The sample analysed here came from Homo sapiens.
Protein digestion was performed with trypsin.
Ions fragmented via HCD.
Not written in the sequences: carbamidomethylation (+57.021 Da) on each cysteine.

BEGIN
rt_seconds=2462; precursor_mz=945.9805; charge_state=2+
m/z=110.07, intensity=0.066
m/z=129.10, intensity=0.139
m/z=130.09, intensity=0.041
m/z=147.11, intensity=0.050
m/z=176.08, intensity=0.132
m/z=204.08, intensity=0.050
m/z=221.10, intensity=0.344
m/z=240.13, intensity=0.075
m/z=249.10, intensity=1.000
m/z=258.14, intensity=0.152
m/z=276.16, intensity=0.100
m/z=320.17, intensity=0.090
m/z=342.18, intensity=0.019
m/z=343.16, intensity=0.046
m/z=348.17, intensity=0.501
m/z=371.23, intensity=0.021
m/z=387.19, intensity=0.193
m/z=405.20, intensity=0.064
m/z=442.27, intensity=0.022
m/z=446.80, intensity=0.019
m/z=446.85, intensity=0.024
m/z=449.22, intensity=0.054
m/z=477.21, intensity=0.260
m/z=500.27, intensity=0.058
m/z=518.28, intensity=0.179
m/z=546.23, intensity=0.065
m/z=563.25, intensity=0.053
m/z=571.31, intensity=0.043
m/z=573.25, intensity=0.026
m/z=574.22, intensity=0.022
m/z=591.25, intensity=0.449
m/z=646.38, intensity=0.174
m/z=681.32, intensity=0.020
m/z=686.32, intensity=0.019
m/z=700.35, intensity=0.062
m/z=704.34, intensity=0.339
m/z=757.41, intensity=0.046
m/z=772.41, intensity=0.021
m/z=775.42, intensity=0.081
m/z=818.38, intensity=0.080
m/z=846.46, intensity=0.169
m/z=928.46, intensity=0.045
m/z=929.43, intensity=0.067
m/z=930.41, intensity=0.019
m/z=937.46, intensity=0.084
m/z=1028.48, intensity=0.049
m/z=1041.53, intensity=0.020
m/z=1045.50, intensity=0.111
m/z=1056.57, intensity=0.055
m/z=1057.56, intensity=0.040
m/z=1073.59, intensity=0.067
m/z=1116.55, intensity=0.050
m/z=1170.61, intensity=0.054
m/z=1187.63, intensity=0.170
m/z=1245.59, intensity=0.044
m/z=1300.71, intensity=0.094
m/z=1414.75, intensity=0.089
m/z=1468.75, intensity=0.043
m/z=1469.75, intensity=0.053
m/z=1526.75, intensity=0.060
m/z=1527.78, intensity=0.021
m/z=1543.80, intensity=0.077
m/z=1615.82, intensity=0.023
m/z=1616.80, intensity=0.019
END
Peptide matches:
  [-17.0265]-QHVENLNQVAEKLEEK - 99%
PTMs: cyclisation to pyroglutamate on the N-terminus | Cleavages seen: 13 of 15 | Taxon: Homo sapiens | Residues the ladder does not order: Q1-H2, Q8-V9
Fragment assignments: imm. H at 110.07, y(1)-H2O at 129.10, y(1)-NH3 at 130.09, y(1) at 147.11, a(2) at 221.10, b(2) at 249.10, y(2)-H2O at 258.14, y(2) at 276.16, a(3) at 320.17, internal NLN at 342.18, internal VEN at 343.16, b(3) at 348.17, internal EKL at 371.23, y(3)-H2O at 387.19, y(3) at 405.20, internal AEKL at 442.27, a(4) at 449.22, b(4) at 477.21, y(4)-H2O at 500.27, y(4) at 518.28, a(5) at 563.25, b(5)-H2O at 573.25, b(5)-NH3 at 574.22, b(5) at 591.25, y(5) at 646.38, b(6)-H2O at 686.32, b(6) at 704.34, y(6)-H2O at 757.41, y(13)(2+) at 772.41, y(6) at 775.42, b(7) at 818.38, y(7) at 846.46, parent-NH3(2+) at 937.46, b(9)-NH3 at 1028.48, b(9) at 1045.50, y(9)-NH3 at 1056.57, y(9) at 1073.59, b(10) at 1116.55, y(10)-NH3 at 1170.61, y(10) at 1187.63, b(11) at 1245.59, y(11) at 1300.71, y(12) at 1414.75, b(13)-H2O at 1468.75, b(13)-NH3 at 1469.75, y(13) at 1543.80, b(14) at 1615.82